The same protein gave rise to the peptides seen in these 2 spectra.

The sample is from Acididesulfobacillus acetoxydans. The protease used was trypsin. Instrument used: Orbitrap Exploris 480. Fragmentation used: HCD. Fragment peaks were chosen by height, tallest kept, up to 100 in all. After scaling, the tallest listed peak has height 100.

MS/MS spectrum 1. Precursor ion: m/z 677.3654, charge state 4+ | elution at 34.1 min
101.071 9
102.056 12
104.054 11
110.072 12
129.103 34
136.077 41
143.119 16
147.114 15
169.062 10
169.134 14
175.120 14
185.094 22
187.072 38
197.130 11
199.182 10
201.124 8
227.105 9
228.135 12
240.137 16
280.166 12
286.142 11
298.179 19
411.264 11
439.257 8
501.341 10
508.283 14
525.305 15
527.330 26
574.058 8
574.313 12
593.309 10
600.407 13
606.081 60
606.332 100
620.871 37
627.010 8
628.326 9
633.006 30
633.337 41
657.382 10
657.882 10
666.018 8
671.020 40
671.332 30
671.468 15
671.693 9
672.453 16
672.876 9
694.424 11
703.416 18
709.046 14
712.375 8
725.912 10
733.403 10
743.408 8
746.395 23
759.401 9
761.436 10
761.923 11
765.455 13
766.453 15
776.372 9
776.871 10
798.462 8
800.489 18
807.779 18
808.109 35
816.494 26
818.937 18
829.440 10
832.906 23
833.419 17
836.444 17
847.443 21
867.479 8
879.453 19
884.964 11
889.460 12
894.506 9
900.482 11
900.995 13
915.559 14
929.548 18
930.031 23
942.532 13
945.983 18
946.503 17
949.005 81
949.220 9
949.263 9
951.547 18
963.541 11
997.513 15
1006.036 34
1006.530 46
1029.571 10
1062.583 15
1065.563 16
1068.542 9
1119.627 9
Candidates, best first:
#1 EGVPSIINPYDAHALEEAIRLRDK: 0.99
Fragment ions: y21++++ M+1 606.332; y16++ 949.005; y21++++ 606.081; y17++ M+1 1006.530; y16+++ M+1 633.337; imm Y 136.077; y17+++ 671.020; b2+ 187.072; y21+++ M+1 808.109; y1-H2O+ 129.103; y17++ 1006.036; y16+++ 633.006; y19+++ 746.395; int. PSI 298.179; y21+++ 807.779; y14++ 818.937; y1+ 147.114; y17-NH3++ 997.513; int. PSIIN 525.305; y18++ 1062.583; int. PSI-H2O 280.166; a1+ 102.056; imm H 110.072; y15++ 900.482; b3+ 286.142; int. PSII 411.264; y11++ M+1 657.882; y13++ 761.436; b2-H2O+ 169.062; y12++ 725.912; y11++ 657.382

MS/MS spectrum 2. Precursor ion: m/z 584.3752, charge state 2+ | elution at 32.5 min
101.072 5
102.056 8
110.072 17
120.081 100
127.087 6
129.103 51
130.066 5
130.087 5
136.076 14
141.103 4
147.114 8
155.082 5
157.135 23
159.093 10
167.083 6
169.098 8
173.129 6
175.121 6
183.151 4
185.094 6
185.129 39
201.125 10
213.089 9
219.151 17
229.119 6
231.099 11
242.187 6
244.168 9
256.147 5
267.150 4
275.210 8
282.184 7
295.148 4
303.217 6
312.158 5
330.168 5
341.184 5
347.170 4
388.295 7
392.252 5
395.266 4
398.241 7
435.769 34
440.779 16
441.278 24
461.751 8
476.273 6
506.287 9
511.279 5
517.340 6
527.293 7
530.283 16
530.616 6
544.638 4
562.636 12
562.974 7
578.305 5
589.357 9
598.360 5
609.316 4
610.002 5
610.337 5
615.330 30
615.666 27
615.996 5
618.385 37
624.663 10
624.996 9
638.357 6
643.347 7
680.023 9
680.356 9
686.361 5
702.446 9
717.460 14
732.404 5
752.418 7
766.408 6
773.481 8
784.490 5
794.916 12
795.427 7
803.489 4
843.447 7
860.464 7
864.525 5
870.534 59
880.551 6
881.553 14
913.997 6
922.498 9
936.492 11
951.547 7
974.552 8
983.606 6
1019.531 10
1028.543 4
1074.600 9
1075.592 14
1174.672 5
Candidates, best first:
#1 ALLPALITVEK: 0.99
Fragment ions: y8+ 870.534; y1-H2O+ 129.103; b2+ 185.129; y8++ 435.769; a2+ 157.135; y6+ 702.446; y5+ 589.357; y7+ 773.481; y1+ 147.114; imm E 102.056; y4+ 476.273; y1-NH3+ 130.087; b4+ 395.266

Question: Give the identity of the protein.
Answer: Electron transfer flavoprotein small subunit (DEACI_2541, A0A8S0WZA0).

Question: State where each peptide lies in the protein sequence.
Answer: EGVPSIINPYDAHALEEAIRLRDK (28-51), ALLPALITVEK (173-183).

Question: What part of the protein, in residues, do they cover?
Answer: 35 of the 277 residues, or 13%.